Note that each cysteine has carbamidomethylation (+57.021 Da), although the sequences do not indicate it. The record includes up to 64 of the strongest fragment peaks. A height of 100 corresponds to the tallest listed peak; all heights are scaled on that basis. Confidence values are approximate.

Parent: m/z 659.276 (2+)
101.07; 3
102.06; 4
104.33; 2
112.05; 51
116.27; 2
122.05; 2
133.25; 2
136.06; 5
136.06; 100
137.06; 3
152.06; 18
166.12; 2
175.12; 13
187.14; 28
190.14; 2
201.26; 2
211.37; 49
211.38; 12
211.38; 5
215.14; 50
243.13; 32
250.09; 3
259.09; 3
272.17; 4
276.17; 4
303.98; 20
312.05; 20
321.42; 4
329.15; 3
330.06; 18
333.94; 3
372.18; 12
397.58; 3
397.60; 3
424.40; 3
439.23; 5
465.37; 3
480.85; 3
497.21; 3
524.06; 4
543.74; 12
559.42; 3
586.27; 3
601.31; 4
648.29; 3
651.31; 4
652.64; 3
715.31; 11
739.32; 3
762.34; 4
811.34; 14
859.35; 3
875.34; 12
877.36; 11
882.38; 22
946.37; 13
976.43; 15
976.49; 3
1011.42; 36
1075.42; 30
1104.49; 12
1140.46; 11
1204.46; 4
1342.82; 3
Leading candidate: IEEACEM(ox)YTR
Probability correct: 0.99
Mods: oxidation on M7
Formula: C53H84N14O21S2
Calculated monoisotopic mass: 1316.5377 Da
Backbone bonds with an ion: 9 of 9
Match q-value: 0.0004
Protein: Beta-soluble NSF attachment protein (Napb, P28663)
Residues: 38-47
Precursor neutral mass: 1316.537 Da
Residues the ladder does not order: none
Labelled peaks:
175.12	y1
276.17	y2
439.23	y3
586.27	y4
715.31	y5
875.34	y6
946.37	y7
1075.42	y8
1204.46	y9
243.13	b2
372.18	b3
651.31	y5-64
811.34	y6-64
882.38	y7-64
1011.42	y8-64
1140.46	y9-64
215.14	a2
102.06	E immonium

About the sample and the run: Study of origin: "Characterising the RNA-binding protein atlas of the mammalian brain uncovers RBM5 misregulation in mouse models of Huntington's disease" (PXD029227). The analysed material came from Mus musculus. Experimental condition: material: brain hemisphere dissociated cells; genotype: wild type (R6/2 littermate); treatment: not cross-linked; extract: oligo(dT) pull-down of RNA-bound peptides; method: Q Exactive HF, C18 nanoLC, DDA. Digestion of the proteins employed trypsin. Fragmentation technique: HCD.